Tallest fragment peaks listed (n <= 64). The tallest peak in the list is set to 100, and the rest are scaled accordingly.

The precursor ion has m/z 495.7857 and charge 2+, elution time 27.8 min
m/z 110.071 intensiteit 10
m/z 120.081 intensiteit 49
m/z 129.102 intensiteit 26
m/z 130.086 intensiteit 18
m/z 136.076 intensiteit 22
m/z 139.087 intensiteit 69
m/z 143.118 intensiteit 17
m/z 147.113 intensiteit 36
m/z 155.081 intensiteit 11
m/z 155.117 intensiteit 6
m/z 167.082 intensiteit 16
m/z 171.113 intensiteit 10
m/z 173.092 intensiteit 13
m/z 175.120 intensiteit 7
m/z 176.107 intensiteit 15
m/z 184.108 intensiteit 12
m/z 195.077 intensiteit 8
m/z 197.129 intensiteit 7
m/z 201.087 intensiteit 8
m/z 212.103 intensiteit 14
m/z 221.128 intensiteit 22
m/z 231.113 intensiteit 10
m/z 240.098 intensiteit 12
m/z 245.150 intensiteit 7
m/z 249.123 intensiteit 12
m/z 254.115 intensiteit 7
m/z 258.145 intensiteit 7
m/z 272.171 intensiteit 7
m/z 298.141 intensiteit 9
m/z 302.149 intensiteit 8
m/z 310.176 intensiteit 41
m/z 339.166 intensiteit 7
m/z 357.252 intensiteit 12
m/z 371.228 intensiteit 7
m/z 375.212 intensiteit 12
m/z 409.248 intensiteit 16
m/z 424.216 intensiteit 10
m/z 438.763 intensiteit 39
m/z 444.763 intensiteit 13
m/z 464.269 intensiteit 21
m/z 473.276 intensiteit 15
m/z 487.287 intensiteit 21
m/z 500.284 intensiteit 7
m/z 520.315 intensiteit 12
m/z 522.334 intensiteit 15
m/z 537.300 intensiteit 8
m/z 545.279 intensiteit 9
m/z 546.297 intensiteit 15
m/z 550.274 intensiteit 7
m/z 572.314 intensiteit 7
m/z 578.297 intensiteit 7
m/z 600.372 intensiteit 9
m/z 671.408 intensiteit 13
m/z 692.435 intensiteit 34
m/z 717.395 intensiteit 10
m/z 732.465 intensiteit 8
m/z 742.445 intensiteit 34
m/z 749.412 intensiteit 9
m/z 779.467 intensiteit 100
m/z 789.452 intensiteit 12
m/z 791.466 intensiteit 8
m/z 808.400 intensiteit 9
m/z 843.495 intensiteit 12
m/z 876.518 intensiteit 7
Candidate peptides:
1. [Carbamidomethyl]-GPSGLLVYK, 0.80
Precursor neutral mass: 989.557 Da
Ions assigned:
129.10 y1-18
130.09 y1-17
136.08 immonium Y
147.11 y1
184.11 a2
212.10 b2
258.15 internal SGL
310.18 y2
371.23 internal SGLL
409.25 y3
438.76 y8^2
522.33 y4
692.44 y6
779.47 y7
876.52 y8

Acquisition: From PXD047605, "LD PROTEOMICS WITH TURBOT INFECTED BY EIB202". The sample analysed here came from Scophthalmus maximus. Sample conditions: material: liver lipid droplets; time: 48 hours post-injection; treatment: PBS injection (control). The proteins were cleaved with trypsin. For these measurements the instrument was Q Exactive HF and fragmentation was done by HCD.